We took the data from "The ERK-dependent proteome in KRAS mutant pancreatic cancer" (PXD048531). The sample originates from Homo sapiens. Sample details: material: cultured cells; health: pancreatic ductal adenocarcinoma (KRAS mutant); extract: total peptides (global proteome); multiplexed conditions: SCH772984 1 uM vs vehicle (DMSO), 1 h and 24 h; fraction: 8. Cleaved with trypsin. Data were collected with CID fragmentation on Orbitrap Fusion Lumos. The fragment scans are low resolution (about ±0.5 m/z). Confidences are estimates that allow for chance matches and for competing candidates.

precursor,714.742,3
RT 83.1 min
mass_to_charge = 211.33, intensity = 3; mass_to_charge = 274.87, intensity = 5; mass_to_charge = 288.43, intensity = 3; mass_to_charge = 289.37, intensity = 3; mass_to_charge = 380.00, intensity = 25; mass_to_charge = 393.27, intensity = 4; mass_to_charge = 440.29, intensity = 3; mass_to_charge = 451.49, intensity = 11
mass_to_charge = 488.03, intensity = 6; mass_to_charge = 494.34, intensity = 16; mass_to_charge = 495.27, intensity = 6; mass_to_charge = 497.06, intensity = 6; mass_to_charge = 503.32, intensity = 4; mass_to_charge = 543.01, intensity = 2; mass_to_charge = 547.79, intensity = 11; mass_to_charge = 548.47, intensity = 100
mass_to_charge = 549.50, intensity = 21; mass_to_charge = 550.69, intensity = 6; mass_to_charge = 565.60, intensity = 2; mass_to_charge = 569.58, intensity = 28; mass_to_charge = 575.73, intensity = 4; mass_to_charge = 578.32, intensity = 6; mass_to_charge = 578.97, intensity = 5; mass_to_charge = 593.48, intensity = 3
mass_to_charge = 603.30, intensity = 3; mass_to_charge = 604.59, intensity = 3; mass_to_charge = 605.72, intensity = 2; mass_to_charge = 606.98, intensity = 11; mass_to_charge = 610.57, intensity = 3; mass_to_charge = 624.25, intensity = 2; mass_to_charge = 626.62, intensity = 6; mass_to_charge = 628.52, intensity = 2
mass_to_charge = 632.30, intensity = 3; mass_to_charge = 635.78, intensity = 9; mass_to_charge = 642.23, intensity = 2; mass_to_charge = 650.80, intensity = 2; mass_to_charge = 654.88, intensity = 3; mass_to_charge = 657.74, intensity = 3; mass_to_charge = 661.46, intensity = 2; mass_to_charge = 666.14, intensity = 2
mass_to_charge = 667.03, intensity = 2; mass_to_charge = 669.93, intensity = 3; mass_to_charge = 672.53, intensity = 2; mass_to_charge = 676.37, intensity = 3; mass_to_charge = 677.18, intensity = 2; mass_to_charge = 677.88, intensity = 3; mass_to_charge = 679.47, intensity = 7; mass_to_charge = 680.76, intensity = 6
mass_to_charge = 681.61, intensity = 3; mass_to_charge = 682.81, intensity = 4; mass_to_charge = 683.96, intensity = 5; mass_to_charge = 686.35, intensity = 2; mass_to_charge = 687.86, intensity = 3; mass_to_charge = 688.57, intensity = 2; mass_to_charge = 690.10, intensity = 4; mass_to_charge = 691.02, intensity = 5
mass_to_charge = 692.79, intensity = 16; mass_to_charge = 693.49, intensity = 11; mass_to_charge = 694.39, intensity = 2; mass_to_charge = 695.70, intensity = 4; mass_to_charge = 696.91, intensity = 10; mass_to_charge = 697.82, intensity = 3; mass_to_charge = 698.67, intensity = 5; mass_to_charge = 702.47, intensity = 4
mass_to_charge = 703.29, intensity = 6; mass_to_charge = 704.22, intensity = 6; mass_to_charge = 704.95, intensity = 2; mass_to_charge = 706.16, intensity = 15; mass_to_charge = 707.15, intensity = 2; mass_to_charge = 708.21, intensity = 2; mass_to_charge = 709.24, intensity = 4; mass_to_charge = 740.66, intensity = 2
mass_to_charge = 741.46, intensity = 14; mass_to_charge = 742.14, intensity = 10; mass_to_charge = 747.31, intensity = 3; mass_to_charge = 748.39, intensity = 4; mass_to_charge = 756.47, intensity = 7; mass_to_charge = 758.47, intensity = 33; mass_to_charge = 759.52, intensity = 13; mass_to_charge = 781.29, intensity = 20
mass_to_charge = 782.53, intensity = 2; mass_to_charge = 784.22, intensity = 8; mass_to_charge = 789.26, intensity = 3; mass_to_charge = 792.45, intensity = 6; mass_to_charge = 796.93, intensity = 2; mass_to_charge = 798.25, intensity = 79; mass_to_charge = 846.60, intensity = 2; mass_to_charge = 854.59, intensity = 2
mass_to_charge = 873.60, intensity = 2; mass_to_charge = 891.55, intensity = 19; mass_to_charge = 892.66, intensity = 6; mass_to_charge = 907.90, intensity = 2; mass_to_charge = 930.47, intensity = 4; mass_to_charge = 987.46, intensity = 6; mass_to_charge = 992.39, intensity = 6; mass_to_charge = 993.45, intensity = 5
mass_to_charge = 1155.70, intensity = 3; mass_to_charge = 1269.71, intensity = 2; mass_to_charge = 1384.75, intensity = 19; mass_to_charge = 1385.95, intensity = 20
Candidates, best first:
1) [TMTpro]-M[Oxidation]QVLVTYGGDPIPK[TMTpro], probability 99%
Molecular formula: C85[13C]14H162N18[15N]4O27S
Intensity explained: 58%
Bond coverage: 10 of 13
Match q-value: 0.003
Protein: Filamin-B (FLNB, O75369)
Location: 918-931
Taxon: Homo sapiens
Precursor neutral mass: 2141.204 Da
Cleavage: one end was not made by the enzyme
Matched peaks:
451.49	y1+
548.47	y2+
758.47	y4+
380.00	y4++
494.34	y7++
679.47	b3+
792.45	b4+
891.55	b5+
1155.70	b7+
606.98	b8++
1269.71	b9+
635.78	b9++
1384.75	b10+
692.79	b10++
741.46	b11++
798.25	b12++
569.58	b7-H2O++
549.50	y2+ iso1
759.52	y4+ iso1
892.66	b5+ iso1
1385.95	b10+ iso1